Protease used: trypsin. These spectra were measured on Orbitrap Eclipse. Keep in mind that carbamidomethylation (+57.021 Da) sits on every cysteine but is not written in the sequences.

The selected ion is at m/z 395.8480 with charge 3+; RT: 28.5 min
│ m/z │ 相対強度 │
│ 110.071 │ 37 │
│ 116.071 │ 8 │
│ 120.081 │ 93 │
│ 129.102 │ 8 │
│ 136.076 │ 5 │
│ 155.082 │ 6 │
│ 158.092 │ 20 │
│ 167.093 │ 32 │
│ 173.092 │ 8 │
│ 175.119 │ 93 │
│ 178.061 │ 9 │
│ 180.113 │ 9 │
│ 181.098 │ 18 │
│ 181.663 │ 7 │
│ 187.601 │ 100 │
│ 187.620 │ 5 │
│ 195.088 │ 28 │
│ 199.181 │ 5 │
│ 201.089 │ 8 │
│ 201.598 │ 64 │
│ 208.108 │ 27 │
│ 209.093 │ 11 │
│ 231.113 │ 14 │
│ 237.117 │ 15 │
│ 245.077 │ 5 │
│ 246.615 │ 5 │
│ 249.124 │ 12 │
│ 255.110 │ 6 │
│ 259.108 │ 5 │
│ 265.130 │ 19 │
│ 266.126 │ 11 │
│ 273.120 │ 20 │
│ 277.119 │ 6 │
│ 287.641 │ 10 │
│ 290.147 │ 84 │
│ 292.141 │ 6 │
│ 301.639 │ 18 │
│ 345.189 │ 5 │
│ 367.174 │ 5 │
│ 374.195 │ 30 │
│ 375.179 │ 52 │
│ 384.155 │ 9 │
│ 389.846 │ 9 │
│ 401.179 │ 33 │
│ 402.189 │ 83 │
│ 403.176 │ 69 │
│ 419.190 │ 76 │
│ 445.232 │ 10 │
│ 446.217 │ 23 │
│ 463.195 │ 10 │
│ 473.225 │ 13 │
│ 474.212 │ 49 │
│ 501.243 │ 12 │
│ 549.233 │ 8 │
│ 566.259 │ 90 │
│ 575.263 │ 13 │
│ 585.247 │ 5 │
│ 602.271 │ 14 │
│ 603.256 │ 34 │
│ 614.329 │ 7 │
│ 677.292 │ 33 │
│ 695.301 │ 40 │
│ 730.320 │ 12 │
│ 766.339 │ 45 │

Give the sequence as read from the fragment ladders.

The neutral mass is 1184.522 Da for the 3+ precursor at m/z 395.8480.

The y-ion series, read from the C-terminus, with a start of 19.018 (water plus a proton):
y1 175.119: +156.101 = R
y2 290.147: +115.028 = D
y3 419.190: +129.043 = E
y4 566.259: +147.069 = F
y5 695.301: +129.042 = E
y6 766.339: +71.038 = A
Step from the last y ion to MH+: 419.19 = an unresolved gap

Combined: [gap 419.19]AEFEDR. These steps give only the mass of each gap.

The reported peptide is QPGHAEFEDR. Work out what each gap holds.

- QPGH: calculated 419.192, observed 419.19
Whole peptide: calculated 1184.521 Da, measured 1184.522.

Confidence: 0.99
Interpreted peaks: 175.119 [y1]; 120.081 [immonium F]; 566.259 [y4]; 290.147 [y2]; 402.189 [b4-H2O]; 419.190 [y3]; 403.176 [b4-NH3]; 201.598 [b4-H2O++]; 474.212 [b5-NH3]; 766.339 [y6]; 695.301 [y5]; 110.071 [immonium H]; 603.256 [b6-NH3]; 401.179 [y3-H2O]; 677.292 [y5-H2O]; 167.093 [int GH-CO]; 195.088 [int GH]; 208.108 [b2-H2O]; 158.092 [y1-NH3]; 273.120 [y2-NH3]; 265.130 [b3-H2O]; 301.639 [b6-H2O++]; 237.117 [b5-H2O++]; 602.271 [b6-H2O]; 473.225 [b5-H2O]; 249.124 [int EF-CO]; 266.126 [int GHA]; 209.093 [b2-NH3]; 389.846 [precursor-H2O+++]; 201.089 [int AE]; 173.092 [int AE-CO]; 549.233 [y4-NH3]; 292.141 [int PGH]; 277.119 [int EF]; 155.082 [int PG]; 259.108 [int EF-H2O]; 245.077 [int ED]